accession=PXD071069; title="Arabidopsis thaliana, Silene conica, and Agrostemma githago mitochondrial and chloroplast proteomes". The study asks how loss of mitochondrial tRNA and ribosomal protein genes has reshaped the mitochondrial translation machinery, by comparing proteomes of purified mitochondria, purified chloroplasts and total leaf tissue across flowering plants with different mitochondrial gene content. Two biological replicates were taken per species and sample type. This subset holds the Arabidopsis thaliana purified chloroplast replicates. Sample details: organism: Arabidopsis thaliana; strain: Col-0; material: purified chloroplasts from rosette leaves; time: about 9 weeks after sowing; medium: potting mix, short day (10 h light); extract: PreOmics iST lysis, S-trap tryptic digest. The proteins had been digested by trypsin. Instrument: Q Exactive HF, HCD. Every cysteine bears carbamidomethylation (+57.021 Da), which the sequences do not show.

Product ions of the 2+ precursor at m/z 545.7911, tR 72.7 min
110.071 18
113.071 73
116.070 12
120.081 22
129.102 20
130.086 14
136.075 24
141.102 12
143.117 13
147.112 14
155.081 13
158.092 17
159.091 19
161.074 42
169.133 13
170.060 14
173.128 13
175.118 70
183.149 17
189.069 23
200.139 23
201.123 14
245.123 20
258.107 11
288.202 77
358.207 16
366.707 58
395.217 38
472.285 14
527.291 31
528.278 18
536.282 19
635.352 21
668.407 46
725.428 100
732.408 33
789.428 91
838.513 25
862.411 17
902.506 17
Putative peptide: GMIGPVM(ox)ITR
Conf.: confident, 99%
Close rivals: none
Modified residues: oxidation on M7
Formula: C46H83N13O13S2
Monoisotopic mass: 1089.5675 Da
Share of listed intensity explained: 53%
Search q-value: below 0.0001
Order taken from the database: G1-M2, M7-T9
Peaks accounted for: y7-CH4SO (725.43); y7 (789.43); y1 (175.12); y6++ (366.71); y6-CH4SO (668.41); a2 (161.07); y7++ (395.22); y6 (732.41); y8-CH4SO (838.51); b2 (189.07); y5 (635.35); y4 (536.28); y1-NH3 (158.09); y8 (902.51); y4-CH4SO (472.29)